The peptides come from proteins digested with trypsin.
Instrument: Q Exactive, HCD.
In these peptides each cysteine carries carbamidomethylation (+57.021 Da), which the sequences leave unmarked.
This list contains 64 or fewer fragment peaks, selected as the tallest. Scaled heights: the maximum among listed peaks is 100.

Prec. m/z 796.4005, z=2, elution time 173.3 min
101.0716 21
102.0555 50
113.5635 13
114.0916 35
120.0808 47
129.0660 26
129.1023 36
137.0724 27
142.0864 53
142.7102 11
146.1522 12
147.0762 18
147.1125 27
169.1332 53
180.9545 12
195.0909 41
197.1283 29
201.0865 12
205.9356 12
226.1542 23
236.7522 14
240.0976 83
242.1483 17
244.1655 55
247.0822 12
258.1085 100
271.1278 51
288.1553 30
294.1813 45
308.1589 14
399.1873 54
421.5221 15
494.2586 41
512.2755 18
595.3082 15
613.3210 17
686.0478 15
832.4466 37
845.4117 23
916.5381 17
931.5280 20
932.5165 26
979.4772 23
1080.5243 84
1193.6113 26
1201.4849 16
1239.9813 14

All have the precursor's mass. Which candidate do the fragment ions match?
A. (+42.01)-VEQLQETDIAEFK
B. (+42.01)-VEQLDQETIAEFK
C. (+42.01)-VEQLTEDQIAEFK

Final answer: C, (+42.01)-VEQLTEDQIAEFK. Series b and y, matched ions: 9 for A, 9 for B and 11 for C.

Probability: 0.99
Annotation:
y9	1080.5243
b3	399.1873
b1	142.0864
b2	271.1278
immonium E	102.0555
immonium F	120.0808
y2	294.1813
y4	494.2586
y1-H2O	129.1023
a1	114.0916
y1	147.1125
y10	1193.6113
y8	979.4772
immonium Q	101.0716
b4	512.2755
b5	613.3210
b5-H2O	595.3082